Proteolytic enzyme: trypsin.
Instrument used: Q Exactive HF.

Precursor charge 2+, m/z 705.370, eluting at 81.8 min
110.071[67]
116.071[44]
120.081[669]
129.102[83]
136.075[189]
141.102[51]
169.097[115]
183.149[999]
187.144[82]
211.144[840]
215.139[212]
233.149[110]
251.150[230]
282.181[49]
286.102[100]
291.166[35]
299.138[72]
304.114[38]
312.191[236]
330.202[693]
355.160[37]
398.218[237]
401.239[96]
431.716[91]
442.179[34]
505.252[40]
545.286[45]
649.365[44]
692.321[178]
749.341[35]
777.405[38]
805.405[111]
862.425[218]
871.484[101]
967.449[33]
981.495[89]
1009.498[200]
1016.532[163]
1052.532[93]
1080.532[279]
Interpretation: LHFFM[+15.9949]IGFAPLT [99%]
Bonds covered: 9 of 11
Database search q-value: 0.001
Termini: one end was not made by the enzyme
Residues whose order the peaks leave open: L1-H2, L11-T12
Marked peaks: 233.149 -> y2 | 330.202 -> y3 | 401.239 -> y4 | 251.150 -> b2 | 398.218 -> b3 | 545.286 -> b4 | 692.321 -> b5 | 805.405 -> b6 | 862.425 -> b7 | 431.716 -> b7^2+ | 1009.498 -> b8 | 505.252 -> b8^2+ | 1080.532 -> b9 | 215.139 -> y2-18 | 312.191 -> y3-18 | 1016.532 -> b9-64 | 777.405 -> a6 | 981.495 -> a8 | 1052.532 -> a9 | 141.102 -> internal AP-28 | 169.097 -> internal AP | 183.149 -> internal PL-28 | 211.144 -> internal PL | 282.181 -> internal APL | 442.179 -> internal FFM[+15.9949] | 110.071 -> H immonium | 120.081 -> F immonium